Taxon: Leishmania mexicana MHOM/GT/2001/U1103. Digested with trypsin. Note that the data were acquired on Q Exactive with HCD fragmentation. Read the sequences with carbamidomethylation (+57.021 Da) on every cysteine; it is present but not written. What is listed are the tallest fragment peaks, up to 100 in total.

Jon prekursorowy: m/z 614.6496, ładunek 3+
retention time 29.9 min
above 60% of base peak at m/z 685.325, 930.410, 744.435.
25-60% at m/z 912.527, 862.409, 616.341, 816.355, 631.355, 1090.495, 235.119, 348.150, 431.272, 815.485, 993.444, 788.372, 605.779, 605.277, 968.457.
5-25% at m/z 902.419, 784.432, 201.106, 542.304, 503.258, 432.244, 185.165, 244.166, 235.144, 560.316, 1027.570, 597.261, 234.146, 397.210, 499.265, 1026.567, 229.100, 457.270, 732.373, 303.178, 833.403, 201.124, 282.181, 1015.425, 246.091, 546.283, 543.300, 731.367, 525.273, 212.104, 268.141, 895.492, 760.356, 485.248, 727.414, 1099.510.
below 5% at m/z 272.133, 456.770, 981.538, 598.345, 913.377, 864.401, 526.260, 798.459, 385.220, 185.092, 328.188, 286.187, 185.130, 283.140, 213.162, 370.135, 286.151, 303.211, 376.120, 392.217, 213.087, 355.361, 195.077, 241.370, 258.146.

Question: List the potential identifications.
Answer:
* RDLNDAMNPALAEQRK (99%)

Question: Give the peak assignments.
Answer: 185.13 is AL internal, 212.10 is NP internal, 246.09 is MN internal, 272.13 is b2, 282.18 is PAL internal, 283.14 is NPA internal, 286.19 is y2-NH3, 303.21 is y2, 385.22 is b3, 431.27 is y3, 456.77 is y8²⁺, 485.25 is AEQR internal, 499.27 is b4, 542.30 is y4-H2O, 560.32 is y4, 597.26 is b5-NH3, 631.36 is y5, 685.33 is b6, 727.41 is y6-NH3, 744.44 is y6, 895.49 is y8-NH3, 902.42 is a8, 912.53 is y8, 913.38 is b8-NH3, 930.41 is b8, 1026.57 is y9
Probable second peptide in the scan: HPMMDELAQR, charge 2, m/z 614.29; its peaks: 235.12 is b2, 303.18 is y2, 616.34 is y5, 731.37 is y6, 862.41 is y7, 993.44 is y8, 1090.50 is y9